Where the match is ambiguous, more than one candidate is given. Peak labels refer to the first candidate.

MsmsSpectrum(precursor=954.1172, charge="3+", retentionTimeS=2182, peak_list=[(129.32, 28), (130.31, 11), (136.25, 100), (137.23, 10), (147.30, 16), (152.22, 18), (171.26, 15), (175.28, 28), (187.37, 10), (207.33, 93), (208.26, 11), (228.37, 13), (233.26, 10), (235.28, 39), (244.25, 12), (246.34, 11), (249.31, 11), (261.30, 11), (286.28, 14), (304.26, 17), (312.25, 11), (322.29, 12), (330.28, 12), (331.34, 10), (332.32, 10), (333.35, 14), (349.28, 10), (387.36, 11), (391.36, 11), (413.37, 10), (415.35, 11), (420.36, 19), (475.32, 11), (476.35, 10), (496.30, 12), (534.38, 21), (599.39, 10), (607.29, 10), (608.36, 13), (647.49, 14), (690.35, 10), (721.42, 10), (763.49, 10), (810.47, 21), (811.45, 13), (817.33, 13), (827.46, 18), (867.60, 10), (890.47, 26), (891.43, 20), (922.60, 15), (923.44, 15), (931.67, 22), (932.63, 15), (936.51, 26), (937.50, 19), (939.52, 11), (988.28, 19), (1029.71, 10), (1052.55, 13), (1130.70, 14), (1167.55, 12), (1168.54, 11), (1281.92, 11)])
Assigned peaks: 147.30 = y1+, 246.34 = y2+, 333.35 = y3+, 420.36 = y4+, 534.38 = y5+, 647.49 = y6+, 810.47 = y7+, 939.52 = y8+, 1167.55 = y10+, 817.33 = y14++, 867.60 = y15++, 931.67 = y17++, 988.28 = y18++, 235.28 = b2+, 322.29 = b3+, 304.26 = b3-H2O+, 721.42 = b7-H2O+, 207.33 = a2+, 922.60 = y8-NH3+ or y17-H2O++, 1052.55 = y9+ or y19-H2O++, 136.25 = Imm-Y, 811.45 = y7+ isotope, 1168.54 = y10+ isotope
Peptide call: AYSTDSNM(+15.99)LGATHEAKDLEYLNSSVK, firm
Mods: oxidation on M8; Chemical formula: C121H190N32O46S; Calculated mass: 2859.3233 Da; Precursor error: +2.3 ppm; Explained intensity: 49%; Backbone bonds with an ion: 15 of 25; Species: Escherichia coli; Precursor neutral mass: 2859.330 Da; Order not shown by the fragments: A1-Y2, T4-M8, G10-A11, H13-K16, D17-L18

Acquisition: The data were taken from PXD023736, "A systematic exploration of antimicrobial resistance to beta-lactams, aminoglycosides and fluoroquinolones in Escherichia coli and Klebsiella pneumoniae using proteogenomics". In terms of species, the sample is from Escherichia coli. Sample details: material: cell pellet; medium: Mueller-Hinton II broth; time: overnight culture. Digestion: trypsin. The measurements used Orbitrap Fusion Lumos as the mass spectrometer and HCD for fragmentation. The fragment scans are low resolution (about ±0.5 m/z).